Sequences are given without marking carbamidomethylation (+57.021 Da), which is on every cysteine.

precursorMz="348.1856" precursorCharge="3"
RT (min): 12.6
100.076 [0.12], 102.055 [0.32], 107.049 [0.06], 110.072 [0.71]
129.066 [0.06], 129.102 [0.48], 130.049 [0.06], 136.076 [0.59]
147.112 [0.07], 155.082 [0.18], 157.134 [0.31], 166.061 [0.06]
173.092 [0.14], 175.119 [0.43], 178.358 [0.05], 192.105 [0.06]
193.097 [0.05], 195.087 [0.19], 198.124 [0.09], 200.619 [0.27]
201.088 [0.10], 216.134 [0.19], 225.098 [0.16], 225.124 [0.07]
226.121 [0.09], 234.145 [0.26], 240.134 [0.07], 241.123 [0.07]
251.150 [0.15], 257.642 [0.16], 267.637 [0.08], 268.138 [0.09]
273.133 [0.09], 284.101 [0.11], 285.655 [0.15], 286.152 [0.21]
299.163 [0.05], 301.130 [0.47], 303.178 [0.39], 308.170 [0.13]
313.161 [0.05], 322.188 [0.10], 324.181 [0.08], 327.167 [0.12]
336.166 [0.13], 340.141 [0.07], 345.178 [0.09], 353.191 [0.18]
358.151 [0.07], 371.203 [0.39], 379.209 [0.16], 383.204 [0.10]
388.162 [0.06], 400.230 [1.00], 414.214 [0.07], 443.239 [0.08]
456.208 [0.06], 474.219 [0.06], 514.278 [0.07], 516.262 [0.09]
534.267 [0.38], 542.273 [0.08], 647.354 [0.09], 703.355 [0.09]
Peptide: ALHGYTPQR
ID confidence: very high
Formula: C46H71N15O13 | Cleavages seen: 6 of 8 | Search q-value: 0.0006 | Source protein: Pyruvate dehydrogenase E1 component (VC_2414, Q9KPF4) | Location: 458-466
Peak assignments:
  175.119 y_1
  303.178 y_2
  400.230 y_3
  200.619 y_3^2
  322.188 b_3
  379.209 b_4
  542.273 b_5
  286.152 y_2-17
  383.204 y_3-17
  192.105 y_3-17^2
  703.355 y_6-18
  313.161 b_6-18^2
  157.134 a_2
  514.278 a_5
  195.087 int. HG
  198.124 int. PQ-28
  226.121 int. PQ
  251.150 int. LH
  308.170 int. LHG
  327.167 int. TPQ
  358.151 int. HGY
  110.072 imm H
  136.076 imm Y

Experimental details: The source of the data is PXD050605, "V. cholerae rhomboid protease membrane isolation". This one is from Vibrio cholerae O1 biovar El Tor str. N16961. The digest was prepared with trypsin. MS used: Orbitrap Fusion Lumos.